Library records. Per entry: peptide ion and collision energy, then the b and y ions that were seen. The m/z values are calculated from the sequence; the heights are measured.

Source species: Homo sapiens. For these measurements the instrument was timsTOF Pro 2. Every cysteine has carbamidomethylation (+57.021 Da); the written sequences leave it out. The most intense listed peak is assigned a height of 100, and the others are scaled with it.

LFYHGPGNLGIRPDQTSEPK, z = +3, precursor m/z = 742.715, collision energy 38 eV
'244.166' '17' (y2); '261.160' '34' (b2); '373.208' '3' (y3); '424.223' '16' (b3); '460.240' '30' (y4); '528.767' '39' (b10++);
'529.267' '22' (y9++); '561.282' '35' (b4); '561.288' '21' (y5); '614.320' '34' (y11++); '618.303' '19' (b5); '663.359' '25' (b12++);
'670.862' '29' (y12++); '689.346' '17' (y6); '727.884' '16' (y13++); '756.394' '20' (y14++); '769.399' '21' (b14++); '804.921' '39' (y15++);
'833.428' '100' (b15++); '833.431' '34' (y16++); '883.952' '33' (b16++); '886.421' '3' (b8); '901.426' '18' (y8); '901.961' '77' (y17++);
'927.468' '27' (b17++); '983.492' '28' (y18++); '991.990' '32' (b18++); '1040.516' '19' (b19++); '1056.526' '20' (b10); '1057.027' '26' (y19++);
'1057.527' '31' (y9); '1170.611' '13' (y10); '1227.633' '13' (y11); '1340.717' '8' (y12)

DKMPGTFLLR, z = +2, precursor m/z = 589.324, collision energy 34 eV
'244.129' '12' (b2); '288.203' '38' (y2); '472.222' '64' (b4); '529.244' '26' (b5); '548.355' '22' (y4); '630.292' '42' (b6);
'649.403' '100' (y5); '934.518' '19' (y8); '1003.528' '41' (b9)

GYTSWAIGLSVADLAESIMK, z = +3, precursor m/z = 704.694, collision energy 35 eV
'322.140' '40' (b3); '391.237' '37' (y3); '478.269' '60' (y4); '595.251' '30' (b5); '607.312' '43' (y5); '638.844' '46' (y12++);
'666.288' '42' (b6); '678.349' '100' (y6); '723.897' '72' (y14++); '779.372' '36' (b7); '791.433' '65' (y7); '836.394' '28' (b8);
'852.455' '89' (y16++); '906.460' '58' (y8); '949.478' '39' (b9); '977.497' '70' (y9); '1036.510' '46' (b10); '1076.566' '37' (y10);
'1163.598' '29' (y11); '1321.642' '29' (b13); '1333.703' '54' (y13); '1446.787' '14' (y14)